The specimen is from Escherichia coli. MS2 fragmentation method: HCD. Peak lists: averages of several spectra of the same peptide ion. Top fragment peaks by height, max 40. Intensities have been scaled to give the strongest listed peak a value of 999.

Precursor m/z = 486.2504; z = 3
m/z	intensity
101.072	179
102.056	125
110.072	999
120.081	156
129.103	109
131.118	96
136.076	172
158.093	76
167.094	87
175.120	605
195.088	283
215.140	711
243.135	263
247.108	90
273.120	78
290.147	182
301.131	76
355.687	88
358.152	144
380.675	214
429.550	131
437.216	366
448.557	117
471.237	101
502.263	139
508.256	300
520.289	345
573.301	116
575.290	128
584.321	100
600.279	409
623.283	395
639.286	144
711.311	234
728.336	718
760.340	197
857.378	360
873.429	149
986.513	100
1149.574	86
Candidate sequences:
1. IGHYLLHDTMTR (confident)
Chemical formula: C64H101N19O18S
Theoretical neutral mass: 1455.7293 Da
Matched intensity: 52%
Backbone bonds with an ion: 9 of 11
Peaks accounted for:
110.072	H immonium
136.076	Y immonium
158.093	y1-NH3
167.094	internal-GH-CO
175.120	y1
195.088	internal-GH
301.131	internal-HY
358.152	internal-GHY
380.675	y6^2+
429.550	y10^3+
437.216	y7^2+
448.557	y11^3+
471.237	b4
508.256	y4
575.290	y9^2+
584.321	b5
623.283	y5
760.340	y6
873.429	y7
986.513	y8
1149.574	y9